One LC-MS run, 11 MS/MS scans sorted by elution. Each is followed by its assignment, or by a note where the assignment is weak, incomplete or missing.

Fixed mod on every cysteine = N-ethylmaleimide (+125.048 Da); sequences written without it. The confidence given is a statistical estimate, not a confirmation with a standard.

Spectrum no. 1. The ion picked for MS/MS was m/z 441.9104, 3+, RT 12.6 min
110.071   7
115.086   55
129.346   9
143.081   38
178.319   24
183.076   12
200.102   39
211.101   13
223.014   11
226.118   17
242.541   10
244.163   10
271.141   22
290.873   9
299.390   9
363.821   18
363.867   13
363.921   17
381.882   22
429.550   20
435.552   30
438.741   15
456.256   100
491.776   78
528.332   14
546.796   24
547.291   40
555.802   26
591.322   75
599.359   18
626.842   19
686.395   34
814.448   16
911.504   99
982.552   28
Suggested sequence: AAAQAPQSAQRPK, 0.99
Molecular formula: C55H94N20O18
Calculated monoisotopic mass: 1322.7055 Da
Fragment matches:
110.071   7 ?
115.086   55 a2+
129.346   9 ?
143.081   38 b2+
178.319   24 ?
183.076   12 ?
200.102   39 int. AQ
211.101   13 ?
223.014   11 ?
226.118   17 int. PQ
242.541   10 ?
244.163   10 y2+
271.141   22 int. AAQ
290.873   9 ?
299.390   9 ?
363.821   18 ?
363.867   13 ?
363.921   17 ?
381.882   22 ?
429.550   20 ?
435.552   30 ?
438.741   15 ?
456.256   100 y8++
491.776   78 y9++
528.332   14 y4+
546.796   24 y10-H2O++
547.291   40 y10-NH3++
555.802   26 y10++
591.322   75 y11++
599.359   18 y5+
626.842   19 y12++
686.395   34 y6+
814.448   16 y7+
911.504   99 y8+
982.552   28 y9+

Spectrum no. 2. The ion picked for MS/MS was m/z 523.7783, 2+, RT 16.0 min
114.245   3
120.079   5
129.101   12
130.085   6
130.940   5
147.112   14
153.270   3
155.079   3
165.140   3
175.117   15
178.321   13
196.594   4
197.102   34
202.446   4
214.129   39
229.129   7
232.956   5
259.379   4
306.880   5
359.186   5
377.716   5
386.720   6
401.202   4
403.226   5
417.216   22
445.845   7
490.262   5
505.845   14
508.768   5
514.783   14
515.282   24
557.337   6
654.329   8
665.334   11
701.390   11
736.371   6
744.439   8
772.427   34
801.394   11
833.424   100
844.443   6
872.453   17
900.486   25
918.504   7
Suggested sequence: GRPASGAGFAR, 0.90
Molecular formula: C44H71N17O13
Calculated monoisotopic mass: 1045.5417 Da
Fragment matches:
114.245   3 ?
120.079   5 Imm-F
129.101   12 ?
130.085   6 ?
130.940   5 ?
147.112   14 ?
153.270   3 ?
155.079   3 ?
165.140   3 ?
175.117   15 y1+
178.321   13 ?
196.594   4 ?
197.102   34 b2-NH3+
202.446   4 ?
214.129   39 b2+
229.129   7 y2-NH3+
232.956   5 ?
259.379   4 ?
306.880   5 ?
359.186   5 ?
377.716   5 ?
386.720   6 ?
401.202   4 b9++
403.226   5 ?
417.216   22 y9++
445.845   7 ?
490.262   5 ?
505.845   14 ?
508.768   5 ?
514.783   14 ?
515.282   24 ?
557.337   6 ?
654.329   8 b8+
665.334   11 y7+
701.390   11 ?
736.371   6 y8+
744.439   8 ?
772.427   34 ?
801.394   11 b9+
833.424   100 y9+
844.443   6 ?
872.453   17 ?
900.486   25 ?
918.504   7 ?

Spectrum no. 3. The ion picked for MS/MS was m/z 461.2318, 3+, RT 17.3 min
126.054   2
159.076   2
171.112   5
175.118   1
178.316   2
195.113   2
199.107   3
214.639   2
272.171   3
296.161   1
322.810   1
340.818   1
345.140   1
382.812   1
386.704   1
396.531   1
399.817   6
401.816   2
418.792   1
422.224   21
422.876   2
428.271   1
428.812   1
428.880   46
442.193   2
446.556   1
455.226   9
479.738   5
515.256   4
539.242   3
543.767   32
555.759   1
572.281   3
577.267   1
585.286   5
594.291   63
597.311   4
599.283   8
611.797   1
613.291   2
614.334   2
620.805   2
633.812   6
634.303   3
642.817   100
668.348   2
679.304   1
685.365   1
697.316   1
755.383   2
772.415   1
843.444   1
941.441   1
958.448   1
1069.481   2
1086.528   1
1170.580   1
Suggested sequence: unknown

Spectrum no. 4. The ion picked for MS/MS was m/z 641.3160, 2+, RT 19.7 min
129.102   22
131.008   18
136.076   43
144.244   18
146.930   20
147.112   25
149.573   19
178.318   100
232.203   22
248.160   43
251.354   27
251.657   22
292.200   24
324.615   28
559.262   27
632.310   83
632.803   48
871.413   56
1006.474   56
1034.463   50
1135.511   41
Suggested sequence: RMAEAPAGSYTK, 0.85; alternatively anything else, 0.15
Molecular formula: C54H88N16O18S
Calculated monoisotopic mass: 1280.6183 Da
Fragment matches:
129.102   22 y1-H2O+
131.008   18 ?
136.076   43 Imm-Y
144.244   18 ?
146.930   20 ?
147.112   25 y1+
149.573   19 ?
178.318   100 ?
232.203   22 ?
248.160   43 y2+
251.354   27 ?
251.657   22 ?
292.200   24 ?
324.615   28 ?
559.262   27 b5+
632.310   83 precursor-H2O++
632.803   48 precursor-NH3++
871.413   56 b9+
1006.474   56 a10+
1034.463   50 b10+
1135.511   41 b11+

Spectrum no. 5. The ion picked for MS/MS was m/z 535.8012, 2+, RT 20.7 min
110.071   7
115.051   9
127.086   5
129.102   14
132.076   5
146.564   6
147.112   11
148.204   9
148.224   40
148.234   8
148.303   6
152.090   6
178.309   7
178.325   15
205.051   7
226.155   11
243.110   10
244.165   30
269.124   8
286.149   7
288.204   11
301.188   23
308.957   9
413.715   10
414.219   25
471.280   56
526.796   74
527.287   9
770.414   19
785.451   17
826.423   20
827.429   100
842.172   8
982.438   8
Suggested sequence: ERVGASGLGPK, 0.85; alternatively anything else, 0.15
Molecular formula: C45H79N15O15
Calculated monoisotopic mass: 1069.5880 Da
Fragment matches:
110.071   7 ?
115.051   9 ?
127.086   5 ?
129.102   14 y1-H2O+
132.076   5 ?
146.564   6 ?
147.112   11 y1+
148.204   9 ?
148.224   40 ?
148.234   8 ?
148.303   6 ?
152.090   6 ?
178.309   7 ?
178.325   15 ?
205.051   7 ?
226.155   11 y2-H2O+
243.110   10 ?
244.165   30 y2+
269.124   8 b2-NH3+
286.149   7 b2+
288.204   11 ?
301.188   23 y3+
308.957   9 ?
413.715   10 ?
414.219   25 b9++
471.280   56 y10++
526.796   74 precursor-H2O++
527.287   9 precursor-NH3++
770.414   19 b8+
785.451   17 y9+
826.423   20 ?
827.429   100 b9+
842.172   8 ?
982.438   8 ?

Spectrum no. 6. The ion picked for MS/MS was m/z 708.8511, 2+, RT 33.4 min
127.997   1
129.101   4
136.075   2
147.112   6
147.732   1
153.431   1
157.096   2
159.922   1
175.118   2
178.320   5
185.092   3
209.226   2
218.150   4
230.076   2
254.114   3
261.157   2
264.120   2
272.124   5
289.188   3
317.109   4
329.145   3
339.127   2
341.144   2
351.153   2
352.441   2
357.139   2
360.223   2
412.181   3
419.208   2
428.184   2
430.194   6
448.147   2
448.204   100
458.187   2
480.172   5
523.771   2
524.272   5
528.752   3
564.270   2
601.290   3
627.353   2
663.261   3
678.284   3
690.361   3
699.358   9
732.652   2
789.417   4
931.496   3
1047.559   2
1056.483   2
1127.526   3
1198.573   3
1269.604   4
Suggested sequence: no peptide assigned

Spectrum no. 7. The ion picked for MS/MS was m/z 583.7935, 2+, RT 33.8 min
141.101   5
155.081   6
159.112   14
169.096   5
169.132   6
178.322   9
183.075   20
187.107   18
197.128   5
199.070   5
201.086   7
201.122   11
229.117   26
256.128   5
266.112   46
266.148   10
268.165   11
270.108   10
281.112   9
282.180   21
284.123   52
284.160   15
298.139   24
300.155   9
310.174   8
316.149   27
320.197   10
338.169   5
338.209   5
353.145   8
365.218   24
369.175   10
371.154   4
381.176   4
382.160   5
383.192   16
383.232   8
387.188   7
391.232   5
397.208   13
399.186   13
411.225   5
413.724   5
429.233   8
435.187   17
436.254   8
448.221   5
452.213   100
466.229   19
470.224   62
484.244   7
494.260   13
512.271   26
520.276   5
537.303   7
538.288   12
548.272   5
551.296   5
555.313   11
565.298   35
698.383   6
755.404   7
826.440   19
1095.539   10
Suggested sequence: not identified

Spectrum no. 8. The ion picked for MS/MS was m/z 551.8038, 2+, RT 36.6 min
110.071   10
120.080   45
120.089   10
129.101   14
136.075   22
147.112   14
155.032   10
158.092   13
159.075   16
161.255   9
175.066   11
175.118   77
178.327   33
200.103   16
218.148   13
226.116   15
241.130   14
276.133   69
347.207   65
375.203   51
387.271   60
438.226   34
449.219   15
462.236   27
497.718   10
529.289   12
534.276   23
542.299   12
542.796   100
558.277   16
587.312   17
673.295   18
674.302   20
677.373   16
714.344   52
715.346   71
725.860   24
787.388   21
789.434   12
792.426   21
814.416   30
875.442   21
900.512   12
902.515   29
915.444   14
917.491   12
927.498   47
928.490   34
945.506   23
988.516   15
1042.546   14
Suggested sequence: none found

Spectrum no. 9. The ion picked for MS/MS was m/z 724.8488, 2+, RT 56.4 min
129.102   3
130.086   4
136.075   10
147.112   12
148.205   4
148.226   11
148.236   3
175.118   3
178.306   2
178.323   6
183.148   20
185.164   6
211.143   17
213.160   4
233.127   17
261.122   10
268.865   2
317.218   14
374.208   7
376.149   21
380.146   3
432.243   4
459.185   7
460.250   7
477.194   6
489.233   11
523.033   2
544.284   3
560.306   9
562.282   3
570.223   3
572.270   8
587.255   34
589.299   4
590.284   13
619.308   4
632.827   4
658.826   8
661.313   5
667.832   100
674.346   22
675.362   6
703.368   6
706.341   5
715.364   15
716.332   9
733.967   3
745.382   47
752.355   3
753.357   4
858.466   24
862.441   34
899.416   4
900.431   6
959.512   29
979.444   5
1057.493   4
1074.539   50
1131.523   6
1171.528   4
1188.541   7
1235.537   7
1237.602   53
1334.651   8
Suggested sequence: none found
Seems to contain ions of: LPYDTLANGADGIK [z=2] - 147.112 [y1+] | 211.143 [b2+] | 317.218 [y3+] | 374.208 [b3+] | 432.243 [y4+] | 489.233 [b4+] | 560.306 [y6+] | 590.284 [b5+] | 674.346 [y7+] | 703.368 [b6+] | 745.382 [y8+] | 858.466 [y9+] | 959.512 [y10+] | 1074.539 [y11+] | 1237.602 [y12+] | 1334.651 [y13+]

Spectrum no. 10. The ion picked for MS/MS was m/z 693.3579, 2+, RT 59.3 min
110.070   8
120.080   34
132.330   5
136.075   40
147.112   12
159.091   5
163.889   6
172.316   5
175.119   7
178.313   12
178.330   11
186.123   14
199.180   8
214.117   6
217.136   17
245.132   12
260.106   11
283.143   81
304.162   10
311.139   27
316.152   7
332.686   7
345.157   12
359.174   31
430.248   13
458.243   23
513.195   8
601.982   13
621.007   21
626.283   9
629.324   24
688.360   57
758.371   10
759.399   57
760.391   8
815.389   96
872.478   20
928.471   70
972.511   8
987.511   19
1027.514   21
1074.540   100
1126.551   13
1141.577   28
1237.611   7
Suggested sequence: unassigned
Seems to contain ions of: FYSDLAGAENAVK [z=2] - 147.112 [y1+] | 311.139 [b2+] | 513.195 [b4+] | 626.283 [b5+] | 688.360 [y7+] | 759.399 [y8+] | 872.478 [y9+] | 987.511 [y10+] | 1074.540 [y11+] | 1237.611 [y12+]

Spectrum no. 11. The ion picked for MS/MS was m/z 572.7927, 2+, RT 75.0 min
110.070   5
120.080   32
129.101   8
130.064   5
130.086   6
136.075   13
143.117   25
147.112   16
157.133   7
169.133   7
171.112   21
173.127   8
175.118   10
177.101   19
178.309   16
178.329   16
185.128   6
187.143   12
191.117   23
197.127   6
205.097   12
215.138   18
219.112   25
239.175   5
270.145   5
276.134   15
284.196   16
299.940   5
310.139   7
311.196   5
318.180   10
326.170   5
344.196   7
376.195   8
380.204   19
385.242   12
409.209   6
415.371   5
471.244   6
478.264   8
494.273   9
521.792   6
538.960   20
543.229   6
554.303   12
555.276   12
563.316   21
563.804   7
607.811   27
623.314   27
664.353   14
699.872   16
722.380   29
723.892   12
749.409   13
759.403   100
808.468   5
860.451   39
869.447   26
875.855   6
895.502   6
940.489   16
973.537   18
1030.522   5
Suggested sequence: GFAFVEFATR, 0.95
Molecular formula: C55H77N13O14
Calculated monoisotopic mass: 1143.5713 Da
Fragment matches:
110.070   5 ?
120.080   32 Imm-F
129.101   8 ?
130.064   5 ?
130.086   6 ?
136.075   13 ?
143.117   25 ?
147.112   16 ?
157.133   7 ?
169.133   7 ?
171.112   21 ?
173.127   8 ?
175.118   10 y1+
177.101   19 a2+
178.309   16 ?
178.329   16 ?
185.128   6 ?
187.143   12 ?
191.117   23 ?
197.127   6 ?
205.097   12 b2+
215.138   18 ?
219.112   25 ?
239.175   5 ?
270.145   5 ?
276.134   15 b3+
284.196   16 ?
299.940   5 ?
310.139   7 ?
311.196   5 ?
318.180   10 int. AFV
326.170   5 ?
344.196   7 ?
376.195   8 ?
380.204   19 ?
385.242   12 ?
409.209   6 ?
415.371   5 ?
471.244   6 ?
478.264   8 ?
494.273   9 y4+
521.792   6 ?
538.960   20 ?
543.229   6 ?
554.303   12 ?
555.276   12 ?
563.316   21 ?
563.804   7 ?
607.811   27 ?
623.314   27 y5+
664.353   14 ?
699.872   16 ?
722.380   29 y6+
723.892   12 ?
749.409   13 ?
759.403   100 ?
808.468   5 ?
860.451   39 ?
869.447   26 y7+
875.855   6 ?
895.502   6 ?
940.489   16 y8+
973.537   18 ?
1030.522   5 ?

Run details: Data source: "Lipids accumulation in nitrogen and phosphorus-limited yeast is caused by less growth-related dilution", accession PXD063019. The study covers Yarrowia lipolytica and Rhodotorula toruloides. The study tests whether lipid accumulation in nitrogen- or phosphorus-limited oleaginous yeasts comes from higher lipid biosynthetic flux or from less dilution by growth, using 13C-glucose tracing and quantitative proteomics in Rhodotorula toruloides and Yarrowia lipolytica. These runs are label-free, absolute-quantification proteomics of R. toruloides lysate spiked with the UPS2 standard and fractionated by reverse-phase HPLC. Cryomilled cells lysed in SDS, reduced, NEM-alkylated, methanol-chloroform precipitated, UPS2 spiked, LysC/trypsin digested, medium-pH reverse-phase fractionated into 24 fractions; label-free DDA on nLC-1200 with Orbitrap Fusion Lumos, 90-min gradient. Recorded for this sample: strain: IFO0880; material: cells; method: label-free data-dependent acquisition, Orbitrap Fusion Lumos. The proteins had been digested by trypsin. Method used for fragmentation: HCD.